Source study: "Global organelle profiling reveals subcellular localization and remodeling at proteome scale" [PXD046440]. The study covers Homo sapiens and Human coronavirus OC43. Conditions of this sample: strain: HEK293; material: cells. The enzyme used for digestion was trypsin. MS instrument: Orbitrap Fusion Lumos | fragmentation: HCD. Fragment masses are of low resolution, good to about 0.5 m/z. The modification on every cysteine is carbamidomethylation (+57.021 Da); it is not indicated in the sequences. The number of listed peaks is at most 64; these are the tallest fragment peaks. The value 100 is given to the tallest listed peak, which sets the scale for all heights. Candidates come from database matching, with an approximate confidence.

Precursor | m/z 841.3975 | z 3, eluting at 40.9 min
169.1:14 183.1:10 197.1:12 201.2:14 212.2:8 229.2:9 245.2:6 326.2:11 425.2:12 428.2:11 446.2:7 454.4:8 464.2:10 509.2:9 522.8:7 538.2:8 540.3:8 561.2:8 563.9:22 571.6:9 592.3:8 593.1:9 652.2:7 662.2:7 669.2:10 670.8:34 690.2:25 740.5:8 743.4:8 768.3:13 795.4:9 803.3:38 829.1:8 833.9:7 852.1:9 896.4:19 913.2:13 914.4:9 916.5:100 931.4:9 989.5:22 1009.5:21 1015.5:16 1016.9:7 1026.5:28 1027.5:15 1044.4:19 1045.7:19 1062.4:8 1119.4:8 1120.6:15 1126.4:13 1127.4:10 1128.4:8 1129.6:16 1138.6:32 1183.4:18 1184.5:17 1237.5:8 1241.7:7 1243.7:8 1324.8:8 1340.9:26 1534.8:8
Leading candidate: TVNGHTFSSIPVVGPISCSQCM[Oxidation]K
Conf.: very strong
Modifications: oxidation on M22; Calculated mass: 2521.1764 Da; Intensity explained: 36%; Cleavages seen: 10 of 22; Organism: Homo sapiens; Measured neutral mass: 2521.171 Da
What each peak is:
169.1 14 ?
183.1 10 b2-H2O
197.1 12 ?
201.2 14 b2
212.2 8 ?
229.2 9 ?
245.2 6 ?
326.2 11 ?
425.2 12 ?
428.2 11 ?
446.2 7 ?
454.4 8 ?
464.2 10 ?
509.2 9 b5
522.8 7 b10 2+
538.2 8 ?
540.3 8 ?
561.2 8 ?
563.9 22 y9 2+
571.6 9 b11 2+
592.3 8 b6-H2O or y10 2+
593.1 9 ?
652.2 7 y5-NH3
662.2 7 ?
669.2 10 y5
670.8 34 b13 2+
690.2 25 ?
740.5 8 ?
743.4 8 ?
768.3 13 ?
795.4 9 ?
803.3 38 ?
829.1 8 y6
833.9 7 ?
852.1 9 ?
896.4 19 ?
913.2 13 ?
914.4 9 ?
916.5 100 y7
931.4 9 b9
989.5 22 ?
1009.5 21 ?
1015.5 16 ?
1016.9 7 ?
1026.5 28 ?
1027.5 15 ?
1044.4 19 b10
1045.7 19 ?
1062.4 8 ?
1119.4 8 ?
1120.6 15 ?
1126.4 13 y9
1127.4 10 y9 iso1
1128.4 8 ?
1129.6 16 ?
1138.6 32 ?
1183.4 18 y10
1184.5 17 y10 iso1
1237.5 8 ?
1241.7 7 ?
1243.7 8 ?
1324.8 8 ?
1340.9 26 ?
1534.8 8 ?